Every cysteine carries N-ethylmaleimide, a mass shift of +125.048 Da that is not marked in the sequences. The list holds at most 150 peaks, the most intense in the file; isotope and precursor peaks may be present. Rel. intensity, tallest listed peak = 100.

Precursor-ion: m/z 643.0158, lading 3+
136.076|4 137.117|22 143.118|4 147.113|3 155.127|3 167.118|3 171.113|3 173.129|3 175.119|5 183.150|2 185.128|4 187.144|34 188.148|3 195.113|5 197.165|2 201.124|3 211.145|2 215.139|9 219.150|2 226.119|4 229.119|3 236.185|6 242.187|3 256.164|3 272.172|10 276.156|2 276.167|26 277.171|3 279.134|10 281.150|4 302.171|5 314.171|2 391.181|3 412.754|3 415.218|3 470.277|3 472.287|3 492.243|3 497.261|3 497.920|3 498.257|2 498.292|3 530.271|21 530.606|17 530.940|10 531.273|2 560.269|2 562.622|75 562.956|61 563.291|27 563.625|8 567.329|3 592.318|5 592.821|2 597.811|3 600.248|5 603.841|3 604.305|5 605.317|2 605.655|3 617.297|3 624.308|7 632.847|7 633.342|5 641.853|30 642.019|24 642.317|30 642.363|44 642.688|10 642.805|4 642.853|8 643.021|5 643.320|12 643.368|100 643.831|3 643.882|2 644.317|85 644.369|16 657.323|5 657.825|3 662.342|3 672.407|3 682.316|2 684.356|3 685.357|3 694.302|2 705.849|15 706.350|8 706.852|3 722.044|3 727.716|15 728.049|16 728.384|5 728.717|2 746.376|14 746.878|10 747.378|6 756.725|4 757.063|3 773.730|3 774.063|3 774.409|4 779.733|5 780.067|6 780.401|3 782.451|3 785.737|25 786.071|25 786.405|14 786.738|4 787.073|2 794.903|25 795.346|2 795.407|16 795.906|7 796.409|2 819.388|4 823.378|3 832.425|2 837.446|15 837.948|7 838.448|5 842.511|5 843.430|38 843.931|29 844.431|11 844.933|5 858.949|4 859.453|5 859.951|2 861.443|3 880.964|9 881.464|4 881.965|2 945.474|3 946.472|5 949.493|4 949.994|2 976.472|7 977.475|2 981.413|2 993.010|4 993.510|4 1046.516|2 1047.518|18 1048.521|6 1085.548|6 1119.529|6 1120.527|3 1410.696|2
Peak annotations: 175.119 y(1) +R, 276.167 y(2) +T, 492.243 y(4) +TD, 694.302 y(6) +SD, 795.346 y(7) +T, 1119.529 y(10) +PQV, 560.269 y(10)²⁺, 746.376 y(13)²⁺ +PFK, 794.903 y(14)²⁺ +P, 530.271 y(14)³⁺, 843.430 y(15)²⁺ +P, 562.622 y(15)³⁺, 242.187 b(2) +KI, 470.277 int(PPFK), 567.329 int(PPPFK), 277.171 y(2) 13C, 530.606 y(14)³⁺ 13C, 530.940 y(14)³⁺ 13C2, 531.273 y(14)³⁺ 13C3, 562.956 y(15)³⁺ 13C, 563.291 y(15)³⁺ 13C2, 563.625 y(15)³⁺ 13C3, 746.878 y(13)²⁺ 13C, 747.378 y(13)²⁺ 13C2, 795.407 y(14)²⁺ 13C, 795.906 y(14)²⁺ 13C2, 796.409 y(14)²⁺ 13C3, 843.931 y(15)²⁺ 13C, 844.431 y(15)²⁺ 13C2, 844.933 y(15)²⁺ 13C3, 1120.527 y(10) 13C
Proposed peptides: {"KIPPPFKPQVTSDTDTR": "98%"}
Mods: none; Share of listed intensity explained: 32%; Bonds covered: 9 of 16; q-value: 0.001; Neutral mass: 1926.026 Da

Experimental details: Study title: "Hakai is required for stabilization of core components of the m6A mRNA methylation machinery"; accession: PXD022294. The sample originates from Drosophila melanogaster. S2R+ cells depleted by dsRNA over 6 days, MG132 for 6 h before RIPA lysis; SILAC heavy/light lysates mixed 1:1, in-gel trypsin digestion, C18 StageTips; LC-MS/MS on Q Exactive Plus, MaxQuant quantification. Recorded for this sample: strain: S2R+; material: cells; silac mix: Hakai knockdown (heavy) vs lacZ control knockdown (light), forward. Digest: trypsin. Instrument: Q Exactive Plus (fragmentation by HCD).